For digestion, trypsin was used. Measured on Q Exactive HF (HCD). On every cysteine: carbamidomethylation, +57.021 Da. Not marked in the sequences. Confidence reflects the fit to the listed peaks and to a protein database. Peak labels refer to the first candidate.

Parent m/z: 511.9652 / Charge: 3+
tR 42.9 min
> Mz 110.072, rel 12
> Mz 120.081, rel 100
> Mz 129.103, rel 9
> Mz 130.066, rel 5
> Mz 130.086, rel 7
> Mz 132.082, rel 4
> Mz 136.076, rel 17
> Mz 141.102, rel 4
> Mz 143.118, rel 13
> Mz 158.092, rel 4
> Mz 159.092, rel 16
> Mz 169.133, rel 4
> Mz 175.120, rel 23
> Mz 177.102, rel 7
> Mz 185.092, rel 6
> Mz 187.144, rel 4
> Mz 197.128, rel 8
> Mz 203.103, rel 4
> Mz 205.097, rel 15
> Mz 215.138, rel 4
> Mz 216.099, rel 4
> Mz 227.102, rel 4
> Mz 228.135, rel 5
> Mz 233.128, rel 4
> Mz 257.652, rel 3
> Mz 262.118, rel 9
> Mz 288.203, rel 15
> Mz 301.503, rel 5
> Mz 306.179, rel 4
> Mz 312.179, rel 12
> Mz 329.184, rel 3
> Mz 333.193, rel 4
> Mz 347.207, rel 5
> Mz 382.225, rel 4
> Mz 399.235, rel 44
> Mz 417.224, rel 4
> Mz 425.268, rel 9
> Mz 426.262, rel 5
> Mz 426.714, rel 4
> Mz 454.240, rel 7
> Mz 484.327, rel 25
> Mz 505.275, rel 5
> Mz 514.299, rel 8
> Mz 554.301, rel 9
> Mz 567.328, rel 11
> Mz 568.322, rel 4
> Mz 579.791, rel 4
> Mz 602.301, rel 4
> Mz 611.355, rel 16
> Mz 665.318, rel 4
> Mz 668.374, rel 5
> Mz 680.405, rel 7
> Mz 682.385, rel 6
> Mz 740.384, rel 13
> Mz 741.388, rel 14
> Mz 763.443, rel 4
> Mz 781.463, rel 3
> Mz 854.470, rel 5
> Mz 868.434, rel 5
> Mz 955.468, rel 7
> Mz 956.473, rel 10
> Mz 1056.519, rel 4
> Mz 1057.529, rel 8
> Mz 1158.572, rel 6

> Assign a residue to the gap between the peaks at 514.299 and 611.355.
The gap amounts to 97.056; the matching residue is proline (P) at residue mass 97.053.

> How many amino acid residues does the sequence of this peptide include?
Its length is 14 residues.

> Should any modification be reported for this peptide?
The answer is no.

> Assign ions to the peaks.
y1 at 175.120, y2 at 288.203, y4 at 514.299, y4 2+ at 257.652, y5 at 611.355, y5 2+ at 306.179, y6 at 682.385, y8 at 854.470, b4 at 454.240, b5 at 567.328, b6 at 680.405, b7 at 781.463, y1-NH3 at 158.092, y3-H2O at 399.235, b7-H2O at 763.443, b7-H2O 2+ at 382.225

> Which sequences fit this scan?
RAPELLTAAPPEIR
Probability correct: 99%
Next best: none
Another precursor seems to contribute: FGGITTSQWEIHR, charge 3, m/z 511.26; its peaks: b2 at 205.097, b3 at 262.118, y2 at 312.179, y4 at 554.301, y5 at 740.384, y7 at 955.468, y8 at 1056.519